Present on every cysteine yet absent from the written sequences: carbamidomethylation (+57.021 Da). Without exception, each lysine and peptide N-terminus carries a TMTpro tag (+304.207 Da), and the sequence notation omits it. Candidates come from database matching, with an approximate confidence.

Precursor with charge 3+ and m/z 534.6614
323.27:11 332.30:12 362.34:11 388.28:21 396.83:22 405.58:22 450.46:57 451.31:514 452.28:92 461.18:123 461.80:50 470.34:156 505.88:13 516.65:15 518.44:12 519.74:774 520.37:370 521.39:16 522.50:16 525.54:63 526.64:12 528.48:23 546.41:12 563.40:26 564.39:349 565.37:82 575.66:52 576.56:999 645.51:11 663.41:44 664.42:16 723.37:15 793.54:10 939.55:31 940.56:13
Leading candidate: SFIASEVLK (confidence 0.98)
PTMs: only the fixed ones; Theoretical neutral mass: 1600.9685 Da; Precursor error: -3.8 ppm; Matched intensity: 79%; Cleavages seen: 4 of 8; From protein: Centrosome-associated protein 350 (CEP350, Q5VT06); Residues: 3023-3031
Fragment ions:
405.58 b5 2+
451.31 y1
452.28 y1 M+1
461.18 b6-H2O 2+
470.34 b6 2+
519.74 b7 2+
564.39 y2
565.37 y2 M+1
576.56 b8 2+
663.41 y3
664.42 y3 M+1
939.55 b6
940.56 b6 M+1

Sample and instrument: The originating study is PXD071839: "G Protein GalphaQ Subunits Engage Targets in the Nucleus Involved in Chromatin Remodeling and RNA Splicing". Source species: Homo sapiens. Recorded for this sample: strain: HEK293A; material: cells; extract: streptavidin pulldown of biotinylated proteins; multiplexed conditions: Galphaq(Q209L)-TurboID, Galphaq(wild type)-TurboID, TurboID-CaaX control. The digesting enzyme was trypsin. The mass spectrometer used was Orbitrap Fusion, with CID as the fragmentation method. Fragment tolerance: 0.5 m/z.